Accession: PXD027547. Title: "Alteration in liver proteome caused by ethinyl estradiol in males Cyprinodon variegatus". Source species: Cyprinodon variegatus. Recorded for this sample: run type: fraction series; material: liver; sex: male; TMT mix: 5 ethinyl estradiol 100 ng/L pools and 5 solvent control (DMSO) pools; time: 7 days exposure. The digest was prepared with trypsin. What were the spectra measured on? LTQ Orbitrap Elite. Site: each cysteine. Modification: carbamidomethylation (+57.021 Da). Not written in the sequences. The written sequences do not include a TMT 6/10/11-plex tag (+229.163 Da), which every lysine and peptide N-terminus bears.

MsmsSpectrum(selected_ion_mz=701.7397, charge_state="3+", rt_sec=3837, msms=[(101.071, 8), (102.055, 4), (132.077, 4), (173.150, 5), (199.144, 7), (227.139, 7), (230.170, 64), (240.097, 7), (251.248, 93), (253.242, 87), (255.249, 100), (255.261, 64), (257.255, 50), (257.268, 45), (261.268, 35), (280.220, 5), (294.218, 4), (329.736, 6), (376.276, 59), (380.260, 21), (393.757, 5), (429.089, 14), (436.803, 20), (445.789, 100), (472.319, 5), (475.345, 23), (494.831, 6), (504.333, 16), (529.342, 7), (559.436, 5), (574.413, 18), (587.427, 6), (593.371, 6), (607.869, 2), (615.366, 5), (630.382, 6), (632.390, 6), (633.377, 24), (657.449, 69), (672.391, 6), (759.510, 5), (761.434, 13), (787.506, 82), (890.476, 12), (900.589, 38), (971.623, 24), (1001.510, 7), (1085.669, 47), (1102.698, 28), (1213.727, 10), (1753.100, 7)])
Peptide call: KAELANQEQEQK
Posterior probability: 0.99
Could also be: none
Mods: only the fixed ones; Formula: C82[13C]12H158N21[15N]3O29; Theoretical neutral mass: 2102.1940 Da; Share of listed intensity explained: 34%; Cleavages seen: 11 of 11; Organism: Cyprinodon variegatus; Order taken from the database: none
Peak assignments: y1 at 376.28, y2 at 504.33, y3 at 633.38, y4 at 761.43, y5 at 890.48, b1 at 587.43, b1(2+) at 294.22, b2(2+) at 329.74, b3 at 787.51, b4 at 900.59, b5 at 971.62, b6 at 1085.67, b7 at 1213.73, y3-18 at 615.37, y6-17 at 1001.51, a1 at 559.44, a3 at 759.51, imm Q at 101.07, imm E at 102.06, intact tag at 230.17